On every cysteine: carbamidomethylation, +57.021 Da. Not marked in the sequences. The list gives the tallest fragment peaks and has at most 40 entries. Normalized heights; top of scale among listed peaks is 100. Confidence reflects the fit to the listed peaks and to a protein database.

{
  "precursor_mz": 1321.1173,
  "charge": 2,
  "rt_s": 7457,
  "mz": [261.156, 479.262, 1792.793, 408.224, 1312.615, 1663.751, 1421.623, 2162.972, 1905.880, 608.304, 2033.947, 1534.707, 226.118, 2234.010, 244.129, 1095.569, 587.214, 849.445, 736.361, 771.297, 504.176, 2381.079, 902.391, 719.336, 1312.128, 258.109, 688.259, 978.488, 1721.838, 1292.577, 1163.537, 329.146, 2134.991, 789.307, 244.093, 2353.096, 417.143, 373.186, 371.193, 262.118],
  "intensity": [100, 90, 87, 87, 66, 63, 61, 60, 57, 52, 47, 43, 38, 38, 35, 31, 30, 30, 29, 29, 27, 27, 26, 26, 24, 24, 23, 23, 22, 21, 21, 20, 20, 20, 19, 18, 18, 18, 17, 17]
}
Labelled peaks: 261.156 y2, 408.224 y3, 479.262 y4, 608.304 y5, 736.361 y6, 849.445 y7, 978.488 y8, 1721.838 y14, 417.143 b3, 504.176 b4, 1163.537 b10, 1292.577 b11, 1421.623 b12, 1534.707 b13, 1663.751 b14, 1792.793 b15, 1905.880 b16, 2033.947 b17, 2162.972 b18, 2234.010 b19, 2381.079 b20, 244.129 y2-17, 719.336 y6-17, 587.214 b5-18, 688.259 b6-18, 789.307 b7-18, 902.391 b8-18, 2134.991 a18, 2353.096 a20, 1312.615 precursor-17(2+), 244.093 int EN, 258.109 int QE, 262.118 int FN, 329.146 int QEA, 371.193 int ELQ
Sequence: [+42.0106]-MENSTTTISREELEELQEAFNK
Certainty: confident
Alternatives: nothing close
Modified residues: acetylation on the N-terminus; Molecular formula: C110H177N29O44S; Precursor mass error: -0.9 ppm; Explained intensity: 91%; Backbone bonds with an ion: 14 of 21; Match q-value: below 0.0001; Protein match: Plastin-1 (Pls1, Q3V0K9); Protein positions: 1-22; Observed mass: 2640.220 Da; Order taken from the database: M1-N3, T5-I8, S9-R10, N21-K22

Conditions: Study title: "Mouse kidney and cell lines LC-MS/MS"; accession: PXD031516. Organism(s): Mus musculus. Sample details: genotype: wild type. Peptides were generated by digestion with trypsin. Fragmentation method: HCD.